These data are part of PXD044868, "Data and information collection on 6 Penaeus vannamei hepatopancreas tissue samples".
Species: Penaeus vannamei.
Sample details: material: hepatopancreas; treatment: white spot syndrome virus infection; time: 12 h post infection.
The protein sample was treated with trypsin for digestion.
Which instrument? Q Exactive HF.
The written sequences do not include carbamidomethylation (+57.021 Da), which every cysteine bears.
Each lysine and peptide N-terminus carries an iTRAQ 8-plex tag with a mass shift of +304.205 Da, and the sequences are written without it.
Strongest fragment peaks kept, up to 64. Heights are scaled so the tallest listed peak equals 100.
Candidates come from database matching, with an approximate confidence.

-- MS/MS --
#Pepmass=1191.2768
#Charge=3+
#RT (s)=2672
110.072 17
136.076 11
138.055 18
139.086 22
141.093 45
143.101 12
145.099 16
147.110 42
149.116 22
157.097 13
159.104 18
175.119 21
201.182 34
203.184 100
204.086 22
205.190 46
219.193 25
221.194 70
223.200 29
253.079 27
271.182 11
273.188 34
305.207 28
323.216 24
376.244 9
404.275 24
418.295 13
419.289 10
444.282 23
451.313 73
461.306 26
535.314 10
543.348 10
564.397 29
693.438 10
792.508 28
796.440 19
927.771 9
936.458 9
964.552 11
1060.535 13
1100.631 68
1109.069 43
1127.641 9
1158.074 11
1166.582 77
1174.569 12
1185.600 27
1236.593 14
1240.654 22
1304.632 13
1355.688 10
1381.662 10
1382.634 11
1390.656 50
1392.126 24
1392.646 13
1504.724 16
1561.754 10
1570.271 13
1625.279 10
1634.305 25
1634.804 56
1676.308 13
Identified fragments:
ion	m/z
b18++	1166.582
y1+	451.313
b8+	1100.631
b22++	1390.656
b17++	1109.069
y2+	564.397
y4+	792.508
precursor-NH3+++	1185.600
b1+	461.306
y8+	1240.654
b12++	796.440
b24++	1504.724
y18++	1236.593
y22-H2O++	1392.646
b20++	1304.632
imm. Y	136.076
b18-NH3++	1158.074
y6+	964.552
b2-NH3+	543.348
y9+	1355.688
y3+	693.438
b22-H2O++	1381.662
Possible peptides:
  RVPIAGSDFSTRPYSYDDFEGDVELK | probable, 90%
Matched intensity: 37%
Backbone bonds with an ion: 10 of 25
Protein's organism: Penaeus vannamei
Precursor neutral mass: 3570.809 Da
Termini: one end was not made by the enzyme
Stretches of unproven order: V2-D8, F9-R12, P13-D17, F19-E20, G21-D22